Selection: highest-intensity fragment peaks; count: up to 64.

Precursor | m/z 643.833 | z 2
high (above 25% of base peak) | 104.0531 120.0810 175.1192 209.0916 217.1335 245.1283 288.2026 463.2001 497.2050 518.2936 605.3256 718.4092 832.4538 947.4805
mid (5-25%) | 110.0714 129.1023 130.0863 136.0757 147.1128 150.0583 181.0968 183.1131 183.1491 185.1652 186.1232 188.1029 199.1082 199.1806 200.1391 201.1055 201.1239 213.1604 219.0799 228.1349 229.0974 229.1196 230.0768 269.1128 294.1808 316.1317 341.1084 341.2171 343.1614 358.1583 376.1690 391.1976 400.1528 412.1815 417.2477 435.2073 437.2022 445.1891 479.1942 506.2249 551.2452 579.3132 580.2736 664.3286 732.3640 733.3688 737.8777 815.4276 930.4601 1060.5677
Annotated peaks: 175.1192 (y1); 288.2026 (y2); 417.2477 (y3); 518.2936 (y4); 605.3256 (y5); 718.4092 (y6); 832.4538 (y7); 947.4805 (y8); 1060.5677 (y9); 579.3132 (y10^2+); 815.4276 (y7-17); 930.4601 (y8-17); 209.0916 (b2-18); 437.2022 (b4-18); 551.2452 (b5-18); 664.3286 (b6-18); 199.1082 (a2); 343.1614 (internal-LDN)
Proposed peptides:
1. EPLDNLSTELR	0.99
Formula: C54H91N15O21
Matched intensity: 39%
Backbone bonds with an ion: 10 of 10
Organism: Psylliodes chrysocephalus
Neutral mass: 1285.651 Da
Order not fixed by the main ion series: none

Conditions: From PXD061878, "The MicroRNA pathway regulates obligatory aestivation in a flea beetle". The material is from Psylliodes chrysocephalus. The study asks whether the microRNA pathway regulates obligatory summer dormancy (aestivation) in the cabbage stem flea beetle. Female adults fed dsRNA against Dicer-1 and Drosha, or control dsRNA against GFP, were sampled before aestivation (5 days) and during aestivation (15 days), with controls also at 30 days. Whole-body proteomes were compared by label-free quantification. Conditions of this sample: material: whole body, adult females (pool of 4). Enzyme: trypsin. Tandem mass spectra were obtained on Q Exactive by means of HCD fragmentation.